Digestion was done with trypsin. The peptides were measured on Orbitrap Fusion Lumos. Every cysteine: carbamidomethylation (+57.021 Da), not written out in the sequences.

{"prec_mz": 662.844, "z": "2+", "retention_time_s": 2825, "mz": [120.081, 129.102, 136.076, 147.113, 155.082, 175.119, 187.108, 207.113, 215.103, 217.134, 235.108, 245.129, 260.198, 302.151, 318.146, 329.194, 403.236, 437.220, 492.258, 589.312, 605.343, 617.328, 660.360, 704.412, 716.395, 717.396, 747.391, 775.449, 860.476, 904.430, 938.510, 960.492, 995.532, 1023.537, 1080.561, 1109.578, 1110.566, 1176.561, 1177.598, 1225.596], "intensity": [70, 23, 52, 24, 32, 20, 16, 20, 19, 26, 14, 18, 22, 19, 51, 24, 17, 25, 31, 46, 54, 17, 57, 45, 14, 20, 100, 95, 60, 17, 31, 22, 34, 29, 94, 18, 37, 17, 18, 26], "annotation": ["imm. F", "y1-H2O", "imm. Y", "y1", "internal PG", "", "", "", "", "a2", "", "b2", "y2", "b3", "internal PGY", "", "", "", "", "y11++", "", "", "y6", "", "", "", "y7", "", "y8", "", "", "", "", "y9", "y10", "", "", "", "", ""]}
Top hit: FPGYLSPSSEIK
Confidence in the match: 0.99
Theoretical neutral mass: 1323.6711 Da | Backbone bonds with an ion: 8 of 11 | Observed mass: 1323.673 Da